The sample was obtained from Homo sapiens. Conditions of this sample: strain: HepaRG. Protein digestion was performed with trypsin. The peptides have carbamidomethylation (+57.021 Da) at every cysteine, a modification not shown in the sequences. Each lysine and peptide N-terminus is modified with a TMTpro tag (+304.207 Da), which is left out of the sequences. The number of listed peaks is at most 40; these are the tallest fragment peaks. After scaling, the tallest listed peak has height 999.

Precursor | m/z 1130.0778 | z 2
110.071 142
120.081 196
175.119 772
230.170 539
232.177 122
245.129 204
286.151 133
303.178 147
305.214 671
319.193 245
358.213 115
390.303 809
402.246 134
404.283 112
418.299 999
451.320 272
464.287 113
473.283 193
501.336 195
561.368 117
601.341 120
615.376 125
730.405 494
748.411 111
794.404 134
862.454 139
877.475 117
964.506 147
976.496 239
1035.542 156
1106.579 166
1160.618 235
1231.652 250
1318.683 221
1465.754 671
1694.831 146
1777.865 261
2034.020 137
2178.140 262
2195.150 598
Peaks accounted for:
- y1 +R, 175.119
- y2 +Q, 303.178
- y3 +V, 402.246
- y4 +A, 473.283
- y5 +Q, 601.341
- y6 +F, 748.411
- y7 +N, 862.454
- y8 +N, 976.496
- y10 +AL, 1160.618
- y11 +A, 1231.652
- y12 +S, 1318.683
- y13 +F, 1465.754
- y15 +ND, 1694.831
- b1 +L, 418.299
- b4 +M(+15.99)ND, 794.404
- y2-NH3, 286.151
- y16-CH4SO, 1777.865
- b2-CH4SO, 501.336
- b3-CH4SO, 615.376
- b4-CH4SO, 730.405
- b5-CH4SO, 877.475
- b6-CH4SO, 964.506
- b7-CH4SO, 1035.542
- b8-CH4SO, 1106.579
- a1, 390.303
- F immonium, 120.081
- intact tag, 305.214
Sequence: LM(+15.99)NDFSAALNNFQAVQR
Match confidence: 0.99
Modified residues: oxidation on M2
Chemical formula: C92[13C]7H156N26[15N]2O30S
Calculated monoisotopic mass: 2258.1438 Da
Matched intensity: 73%
Backbone bonds with an ion: 14 of 16
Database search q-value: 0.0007
Protein match: Syntaxin-12 (STX12, Q86Y82)
Position in protein: 106-122